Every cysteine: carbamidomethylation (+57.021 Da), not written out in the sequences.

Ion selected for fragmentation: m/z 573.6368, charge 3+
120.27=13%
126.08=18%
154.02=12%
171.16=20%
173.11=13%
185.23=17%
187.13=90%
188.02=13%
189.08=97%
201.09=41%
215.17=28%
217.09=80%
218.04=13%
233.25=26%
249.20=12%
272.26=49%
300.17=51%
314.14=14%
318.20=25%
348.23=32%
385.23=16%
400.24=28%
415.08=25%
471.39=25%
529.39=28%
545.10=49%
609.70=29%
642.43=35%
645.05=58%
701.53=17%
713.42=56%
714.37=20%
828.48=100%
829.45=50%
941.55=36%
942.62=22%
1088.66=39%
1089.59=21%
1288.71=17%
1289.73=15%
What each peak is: 828.48 is y7; 189.08 is a2; 217.09 is b2; 645.05 is y11++; 713.42 is y6; 300.17 is b3-H2O; 829.45 is y7 13C; 545.10 is y9++; 272.26 is y2; 1088.66 is y9; 941.55 is y8; 642.43 is y5; 609.70 is y10++; 400.24 is y3; 529.39 is y4; 471.39 is y8++; 318.20 is b3; 415.08 is y7++; 942.62 is y8 13C; 1089.59 is y9 13C; 714.37 is y6 13C; 701.53 is y12++; 1288.71 is y11; 1289.73 is y11 13C; 120.27 is imm(F)
Candidates, best first: {"SETIAEFIDALEKPR": "high"}
Formula: C76H123N19O26
Species: Mycolicibacterium smegmatis
Precursor neutral mass: 1717.889 Da
Order not shown by the fragments: S1-E2, P14-R15

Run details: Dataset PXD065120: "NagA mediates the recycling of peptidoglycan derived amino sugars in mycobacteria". The sample under study is from Mycolicibacterium smegmatis. Recorded for this sample: material: whole cells; medium: Middlebrook 7H9; time: mid-exponential phase (OD600 0.8); genotype: wild type. Digestion was done with trypsin. Measured on Orbitrap Fusion. The fragment scans are low resolution (about ±0.5 m/z).